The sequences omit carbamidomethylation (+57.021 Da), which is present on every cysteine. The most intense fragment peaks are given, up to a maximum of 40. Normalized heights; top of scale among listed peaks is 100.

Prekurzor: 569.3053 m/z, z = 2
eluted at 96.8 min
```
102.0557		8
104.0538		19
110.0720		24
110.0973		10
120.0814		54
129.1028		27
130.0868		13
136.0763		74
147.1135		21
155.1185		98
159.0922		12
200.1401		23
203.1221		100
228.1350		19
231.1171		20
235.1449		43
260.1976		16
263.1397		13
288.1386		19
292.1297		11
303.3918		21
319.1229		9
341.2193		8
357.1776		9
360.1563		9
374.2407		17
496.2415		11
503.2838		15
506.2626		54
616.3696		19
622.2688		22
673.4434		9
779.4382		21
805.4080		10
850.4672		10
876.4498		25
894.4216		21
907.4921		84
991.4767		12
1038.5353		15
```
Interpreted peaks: 147.1135: y1, 260.1976: y2, 374.2407: y3, 503.2838: y4, 616.3696: y5, 779.4382: y6, 850.4672: y7, 907.4921: y8, 1038.5353: y9, 231.1171: b2, 288.1386: b3, 129.1028: y1-H2O, 130.0868: y1-NH3, 203.1221: a2, 200.1401: int. NL-CO, 228.1350: int. NL, 292.1297: int. GAY, 357.1776: int. LEN, 102.0557: Imm-E, 104.0538: Imm-M, 136.0763: Imm-Y
Peptide call: VMGAYLENLK [secure]
Modifications: none; Monoisotopic mass: 1136.5900 Da; Precursor error: +5.3 ppm; Share of listed intensity explained: 55%; Bonds covered: 9 of 9; Observed mass: 1136.596 Da; Order taken from the database: none

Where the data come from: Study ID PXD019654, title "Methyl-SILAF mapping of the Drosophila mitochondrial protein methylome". organism=Drosophila melanogaster. The protease here was trypsin. The data were collected using HCD fragmentation.